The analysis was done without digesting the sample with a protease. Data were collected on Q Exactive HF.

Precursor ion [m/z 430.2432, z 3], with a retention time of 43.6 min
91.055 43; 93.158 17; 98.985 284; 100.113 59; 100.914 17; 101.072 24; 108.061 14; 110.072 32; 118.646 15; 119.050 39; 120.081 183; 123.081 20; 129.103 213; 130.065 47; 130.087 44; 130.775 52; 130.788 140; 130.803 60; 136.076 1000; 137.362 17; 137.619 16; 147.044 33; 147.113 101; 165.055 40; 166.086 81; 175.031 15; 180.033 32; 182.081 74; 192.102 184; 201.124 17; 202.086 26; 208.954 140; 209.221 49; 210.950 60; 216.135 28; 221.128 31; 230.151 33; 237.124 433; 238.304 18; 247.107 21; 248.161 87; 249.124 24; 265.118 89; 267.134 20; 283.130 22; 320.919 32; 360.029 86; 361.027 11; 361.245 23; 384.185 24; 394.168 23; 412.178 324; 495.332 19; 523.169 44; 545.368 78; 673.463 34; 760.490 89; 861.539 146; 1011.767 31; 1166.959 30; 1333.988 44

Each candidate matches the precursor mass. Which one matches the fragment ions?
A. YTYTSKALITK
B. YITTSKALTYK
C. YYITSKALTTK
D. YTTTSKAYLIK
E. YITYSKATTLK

Best fit: A
How many b and y ions match? 8 for A, 1 for B, 2 for C, 2 for D and 2 for E.

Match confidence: 99%
Identified fragments: y1-18 129.103 | y1-17 130.087 | imm(Y) 136.076 | y1 147.113 | internal-SK 216.135 | y2-18 230.151 | a2 237.124 | b2-18 247.107 | y2 248.161 | b2 265.118 | y3 361.245 | y5 545.368 | y6 673.463 | y7 760.490 | y8 861.539